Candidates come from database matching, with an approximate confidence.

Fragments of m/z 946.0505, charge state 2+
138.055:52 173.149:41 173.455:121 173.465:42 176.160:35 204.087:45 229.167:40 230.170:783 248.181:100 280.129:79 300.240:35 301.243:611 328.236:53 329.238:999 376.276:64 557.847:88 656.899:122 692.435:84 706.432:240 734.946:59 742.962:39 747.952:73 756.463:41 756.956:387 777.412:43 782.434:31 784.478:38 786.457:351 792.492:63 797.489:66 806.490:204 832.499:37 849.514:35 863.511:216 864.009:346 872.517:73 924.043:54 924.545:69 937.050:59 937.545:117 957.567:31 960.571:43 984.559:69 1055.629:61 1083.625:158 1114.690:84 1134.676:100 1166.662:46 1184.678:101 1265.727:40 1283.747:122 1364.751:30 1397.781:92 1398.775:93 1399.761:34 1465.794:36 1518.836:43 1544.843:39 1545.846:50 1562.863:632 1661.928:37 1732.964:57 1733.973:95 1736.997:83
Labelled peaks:
280.129: y_2
777.412: y_7
1134.676: y_8
1364.751: y_10
1562.863: y_12
329.238: b_1
1114.690: b_6
557.847: b_6 2+
656.899: b_8 2+
706.432: b_9 2+
756.956: b_10 2+
806.490: b_11 2+
863.511: b_12 2+
1544.843: y_12-H2O
1545.846: y_12-NH3
747.952: b_10-H2O 2+
797.489: b_11-H2O 2+
301.243: a_1
937.050: precursor-H2O 2+
937.545: precursor-NH3 2+
786.457: PTTEK[TMT6plex] internal
230.170: cleaved tag
864.009: b_12 2+ isotope
Shortlist:
- [TMT6plex]-VPTTEK[TMT6plex]PTVTVNF (99%)
Chemical formula: C81[13C]8H145N17[15N]2O25 | Theoretical neutral mass: 1890.0868 Da | Cleavages seen: 9 of 12 | Source protein: Eukaryotic translation initiation factor 4 gamma 1 (EIF4G1, Q04637) | Protein positions: 827-839 | Organism: Homo sapiens | Neutral mass: 1890.086 Da | Cleavage: one end was not made by the enzyme | Residues the ladder does not order: P2-T3, T4-E5, P7-T8

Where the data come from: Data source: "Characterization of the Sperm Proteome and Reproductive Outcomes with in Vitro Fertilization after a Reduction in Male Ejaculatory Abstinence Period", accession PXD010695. Species of origin: Homo sapiens. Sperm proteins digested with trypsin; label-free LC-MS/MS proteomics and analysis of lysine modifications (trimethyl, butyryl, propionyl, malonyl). Experimental condition: material: sperm from semen; clinical group: normal. Proteins were digested with trypsin. Precursors were fragmented using HCD; instrument: Orbitrap Fusion.